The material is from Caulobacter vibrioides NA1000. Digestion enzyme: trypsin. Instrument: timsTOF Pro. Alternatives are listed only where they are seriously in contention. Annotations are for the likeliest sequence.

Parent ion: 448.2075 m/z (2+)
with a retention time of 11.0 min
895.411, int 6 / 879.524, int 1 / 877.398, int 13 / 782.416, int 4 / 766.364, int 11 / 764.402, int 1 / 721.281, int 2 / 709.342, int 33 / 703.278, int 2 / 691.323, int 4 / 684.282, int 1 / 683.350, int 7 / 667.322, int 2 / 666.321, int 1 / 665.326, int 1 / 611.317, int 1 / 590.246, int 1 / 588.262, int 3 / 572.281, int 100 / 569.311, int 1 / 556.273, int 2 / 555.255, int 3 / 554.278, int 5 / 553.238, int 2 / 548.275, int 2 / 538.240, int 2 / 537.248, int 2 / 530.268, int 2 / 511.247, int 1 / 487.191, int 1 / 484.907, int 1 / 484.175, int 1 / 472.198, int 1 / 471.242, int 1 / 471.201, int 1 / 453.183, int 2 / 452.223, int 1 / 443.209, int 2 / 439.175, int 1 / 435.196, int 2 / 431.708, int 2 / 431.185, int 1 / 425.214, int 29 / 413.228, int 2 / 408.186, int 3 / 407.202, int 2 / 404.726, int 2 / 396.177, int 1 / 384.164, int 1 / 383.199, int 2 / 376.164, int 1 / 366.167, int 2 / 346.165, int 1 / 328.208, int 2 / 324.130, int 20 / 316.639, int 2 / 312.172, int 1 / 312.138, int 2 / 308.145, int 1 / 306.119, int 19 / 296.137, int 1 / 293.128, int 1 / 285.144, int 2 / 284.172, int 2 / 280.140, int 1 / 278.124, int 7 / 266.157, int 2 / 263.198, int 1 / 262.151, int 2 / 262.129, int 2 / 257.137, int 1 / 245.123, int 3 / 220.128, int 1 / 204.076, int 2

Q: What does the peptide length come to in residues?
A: It has 7 residues.

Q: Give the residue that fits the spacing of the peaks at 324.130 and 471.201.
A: The two peaks differ by 147.071; this matches phenylalanine (F), residue mass 147.068.

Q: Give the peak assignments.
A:
* 262.15 = y2+ +SR
* 425.21 = y3+ +Y
* 572.28 = y4+ +F
* 709.34 = y5+ +H
* 766.36 = y6+ +G
* 324.13 = b3+ +EGH
* 471.20 = b4+ +F
* 245.12 = y2-NH3+
* 407.20 = y3-H2O+
* 408.19 = y3-NH3+
* 555.26 = y4-NH3+
* 306.12 = b3-H2O+
* 703.28 = b6-H2O+
* 296.14 = a3+
* 895.41 = p+

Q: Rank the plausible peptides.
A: EGHFYSR 99%